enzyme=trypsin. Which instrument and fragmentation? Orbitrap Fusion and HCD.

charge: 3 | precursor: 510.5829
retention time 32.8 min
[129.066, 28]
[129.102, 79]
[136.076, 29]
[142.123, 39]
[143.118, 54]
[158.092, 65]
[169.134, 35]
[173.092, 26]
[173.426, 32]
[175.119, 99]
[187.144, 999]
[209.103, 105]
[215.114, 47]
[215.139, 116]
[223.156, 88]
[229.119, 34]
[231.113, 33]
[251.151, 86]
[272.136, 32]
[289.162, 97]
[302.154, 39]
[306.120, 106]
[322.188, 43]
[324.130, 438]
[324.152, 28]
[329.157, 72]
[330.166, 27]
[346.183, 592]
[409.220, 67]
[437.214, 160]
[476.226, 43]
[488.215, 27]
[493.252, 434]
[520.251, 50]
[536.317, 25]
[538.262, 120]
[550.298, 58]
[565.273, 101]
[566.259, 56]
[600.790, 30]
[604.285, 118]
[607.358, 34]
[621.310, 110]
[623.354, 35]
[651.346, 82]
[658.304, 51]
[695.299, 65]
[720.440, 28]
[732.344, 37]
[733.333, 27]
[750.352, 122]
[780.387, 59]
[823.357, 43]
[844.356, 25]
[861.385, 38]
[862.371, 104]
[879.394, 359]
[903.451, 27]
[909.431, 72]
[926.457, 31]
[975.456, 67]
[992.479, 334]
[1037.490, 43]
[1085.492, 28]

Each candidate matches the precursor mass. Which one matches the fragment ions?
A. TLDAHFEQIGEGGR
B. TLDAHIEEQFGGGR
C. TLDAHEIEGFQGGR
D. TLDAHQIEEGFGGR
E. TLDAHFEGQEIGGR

Answer B: TLDAHIEEQFGGGR. b and y ions that find a matching peak: 9 for A, 18 for B, 13 for C, 11 for D and 9 for E.

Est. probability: 0.99
Peaks accounted for:
* 187.14 = a2
* 346.18 = y4
* 324.13 = internal DAH
* 493.25 = y5
* 879.39 = y8
* 992.48 = y9
* 437.21 = internal LDAH
* 750.35 = y7
* 538.26 = b5
* 604.29 = y6-NH3
* 215.14 = b2
* 621.31 = y6
* 209.10 = internal AH
* 862.37 = y8-NH3
* 565.27 = y10²⁺
* 175.12 = y1
* 289.16 = y3
* 223.16 = internal HI-CO
* 251.15 = internal HI
* 651.35 = b6
* 329.16 = y4-NH3
* 909.43 = b8
* 975.46 = y9-NH3
* 158.09 = y1-NH3
* 780.39 = b7
* 658.30 = y12²⁺
* 520.25 = b5-H2O
* 215.11 = y2-NH3
* 476.23 = y5-NH3
* 322.19 = internal AHI
* 1037.49 = b9
* 861.39 = y8-H2O
* 732.34 = y7-H2O
* 623.35 = a6
* 229.12 = internal LD
* 272.14 = y3-NH3
* 600.79 = y11²⁺
* 733.33 = y7-NH3
* 330.17 = b3